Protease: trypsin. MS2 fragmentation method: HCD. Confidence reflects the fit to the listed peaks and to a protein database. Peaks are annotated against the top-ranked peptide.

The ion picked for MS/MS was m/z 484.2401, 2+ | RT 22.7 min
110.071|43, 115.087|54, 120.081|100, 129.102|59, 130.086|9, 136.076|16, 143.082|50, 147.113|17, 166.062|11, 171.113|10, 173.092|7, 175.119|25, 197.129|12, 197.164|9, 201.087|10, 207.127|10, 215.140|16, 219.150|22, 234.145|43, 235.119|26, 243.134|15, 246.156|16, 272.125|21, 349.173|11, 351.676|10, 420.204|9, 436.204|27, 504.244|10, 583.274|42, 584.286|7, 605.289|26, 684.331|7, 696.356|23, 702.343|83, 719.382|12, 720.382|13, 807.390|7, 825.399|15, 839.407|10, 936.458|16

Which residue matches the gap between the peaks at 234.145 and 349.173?
It works out to 115.028, which fits aspartate (D) (residue mass 115.027).

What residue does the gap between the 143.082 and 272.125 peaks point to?
Difference 129.043, in line with glutamine (Q) with deamidation (residue mass 129.043).

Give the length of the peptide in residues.
A total of 9 residues.

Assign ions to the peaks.
115.087 a2; 120.081 immonium F; 129.102 y1-H2O; 130.086 y1-NH3; 143.082 b2; 147.113 y1; 173.092 internal AQ(deam)-CO; 201.087 internal AQ(deam); 215.140 internal Q(deam)I-CO; 234.145 y2; 243.134 internal Q(deam)I; 272.125 b3; 349.173 y3; 436.204 y4; 583.274 y5; 696.356 y6; 807.390 y7-H2O; 825.399 y7

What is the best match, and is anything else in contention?
  AAQ(deam)IFSDSK - 99%

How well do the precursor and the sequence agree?
The mass error is -0.2 ppm, as the calculated m/z is 484.2402.

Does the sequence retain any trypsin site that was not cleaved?
Zero missed sites.

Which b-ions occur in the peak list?
b2 and b3.